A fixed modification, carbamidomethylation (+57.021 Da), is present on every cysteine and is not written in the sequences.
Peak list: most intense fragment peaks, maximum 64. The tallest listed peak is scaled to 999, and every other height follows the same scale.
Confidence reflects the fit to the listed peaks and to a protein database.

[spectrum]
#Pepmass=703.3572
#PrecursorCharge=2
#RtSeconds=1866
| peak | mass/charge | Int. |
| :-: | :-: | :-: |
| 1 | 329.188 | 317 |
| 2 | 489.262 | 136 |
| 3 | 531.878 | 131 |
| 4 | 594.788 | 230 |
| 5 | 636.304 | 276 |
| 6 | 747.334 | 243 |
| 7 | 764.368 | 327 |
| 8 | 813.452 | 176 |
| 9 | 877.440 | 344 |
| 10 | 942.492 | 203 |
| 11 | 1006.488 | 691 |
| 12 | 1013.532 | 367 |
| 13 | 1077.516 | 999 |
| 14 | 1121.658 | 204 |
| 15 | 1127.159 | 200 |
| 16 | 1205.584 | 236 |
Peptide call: SLQAELQM(+15.99)QDVK (very high)
Precursor mass error: +5.7 ppm
Share of listed intensity explained: 89%
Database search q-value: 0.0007
Residues the ladder does not order: S1-L2, Q9-K12
Assigned peaks:
- 489.26: y4+
- 636.30: y5+
- 764.37: y6+
- 877.44: y7+
- 1006.49: y8+
- 1077.52: y9+
- 1205.58: y10+
- 329.19: b3+
- 747.33: y6-NH3+
- 813.45: y7-CH4SO+
- 942.49: y8-CH4SO+
- 1013.53: y9-CH4SO+
- 594.79: y10-NH3++

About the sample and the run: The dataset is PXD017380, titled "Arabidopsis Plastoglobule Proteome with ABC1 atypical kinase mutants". The sample analysed here came from Arabidopsis thaliana. Cleavage enzyme: trypsin. Spectra from Q Exactive.